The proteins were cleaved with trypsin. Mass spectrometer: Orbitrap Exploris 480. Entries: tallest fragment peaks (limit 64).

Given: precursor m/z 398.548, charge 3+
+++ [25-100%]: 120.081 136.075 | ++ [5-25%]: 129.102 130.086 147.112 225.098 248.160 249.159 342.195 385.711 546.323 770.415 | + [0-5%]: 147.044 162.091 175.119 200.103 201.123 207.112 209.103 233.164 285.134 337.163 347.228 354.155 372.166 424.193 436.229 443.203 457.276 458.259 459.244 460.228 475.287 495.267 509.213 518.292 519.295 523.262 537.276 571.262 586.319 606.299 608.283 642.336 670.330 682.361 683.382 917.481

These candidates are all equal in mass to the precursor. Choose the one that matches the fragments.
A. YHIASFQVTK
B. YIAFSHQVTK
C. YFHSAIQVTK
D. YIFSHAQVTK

YIFSHAQVTK, labeled D. Per candidate, the matched b and y ions number 4 for A, 7 for B, 4 for C and 11 for D.

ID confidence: 0.99
Interpreted peaks: 147.11 -> y1, 248.16 -> y2, 347.23 -> y3, 475.29 -> y4, 546.32 -> y5, 683.38 -> y6, 342.20 -> y6^2+, 770.42 -> y7, 385.71 -> y7^2+, 917.48 -> y8, 459.24 -> y8^2+, 129.10 -> y1-H2O, 130.09 -> y1-NH3, 457.28 -> y4-H2O, 458.26 -> y4-NH3, 249.16 -> a2, 200.10 -> int AQ, 201.12 -> int VT, 209.10 -> int HA, 225.10 -> int SH, 337.16 -> int HAQ, 354.16 -> int FSH-H2O, 372.17 -> int FSH, 424.19 -> int SHAQ, 436.23 -> int HAQV, 443.20 -> int FSHA, 120.08 -> immonium F, 136.08 -> immonium Y